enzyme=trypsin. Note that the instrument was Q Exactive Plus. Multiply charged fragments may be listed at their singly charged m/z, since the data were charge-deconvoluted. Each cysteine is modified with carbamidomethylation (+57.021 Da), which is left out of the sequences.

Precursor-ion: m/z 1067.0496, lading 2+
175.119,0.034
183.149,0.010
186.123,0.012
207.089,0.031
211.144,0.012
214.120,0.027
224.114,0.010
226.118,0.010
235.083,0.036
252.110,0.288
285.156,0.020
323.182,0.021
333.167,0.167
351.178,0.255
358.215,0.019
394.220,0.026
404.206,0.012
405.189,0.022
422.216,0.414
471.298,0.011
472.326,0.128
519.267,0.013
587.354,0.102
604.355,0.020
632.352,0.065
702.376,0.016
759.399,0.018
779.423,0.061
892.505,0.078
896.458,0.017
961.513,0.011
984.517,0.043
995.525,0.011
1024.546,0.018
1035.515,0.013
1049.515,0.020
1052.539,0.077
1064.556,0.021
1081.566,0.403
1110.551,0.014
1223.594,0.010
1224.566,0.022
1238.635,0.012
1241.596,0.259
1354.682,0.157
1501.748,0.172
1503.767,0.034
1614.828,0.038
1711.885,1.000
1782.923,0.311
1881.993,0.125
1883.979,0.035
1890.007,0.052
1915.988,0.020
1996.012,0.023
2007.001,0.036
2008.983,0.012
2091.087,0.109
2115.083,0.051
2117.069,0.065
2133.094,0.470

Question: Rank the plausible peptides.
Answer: HNVAPIFICPPNADDALLR, firm, 99%

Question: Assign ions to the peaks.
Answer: y_1 (175.119), internal PI-28 (183.149), internal NV-28 (186.123), internal PI (211.144), internal NV (214.120), a_2 (224.114), b_2-17 (235.083), b_2 (252.110), internal NVA (285.156), a_3 (323.182), b_3-18 (333.167), b_3 (351.178), internal PIF (358.215), a_4 (394.220), b_4-18 (404.206), b_4-17 (405.189), b_4 (422.216), internal PIFI (471.298), y_4 (472.326), b_5 (519.267), y_5 (587.354), a_6 (604.355), b_6 (632.352), y_6 (702.376), b_7 (779.423), b_8 (892.505), y_9 (984.517), a_9 (1024.546), b_9-17 (1035.515), b_9 (1052.539), y_10 (1081.566), y_11-18 (1223.594), y_11-17 (1224.566), y_11 (1241.596), y_12 (1354.682), y_13 (1501.748), y_14 (1614.828), y_15 (1711.885), y_16 (1782.923), y_17 (1881.993), precursor (2133.094)

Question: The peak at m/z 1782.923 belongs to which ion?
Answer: Identity of m/z 1782.923: y_16 - the last 16 residues (APIFICPPNADDALLR), charge 1+.

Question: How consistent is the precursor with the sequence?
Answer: The calculated m/z comes out at 1067.0491, for an error of +0.4 ppm.

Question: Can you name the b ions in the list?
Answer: b2, b3, b4, b5, b6, b7, b8 and b9.

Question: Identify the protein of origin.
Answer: Tryptophan synthase alpha chain (trpA, A0A330GAN3), residues 146 to 164.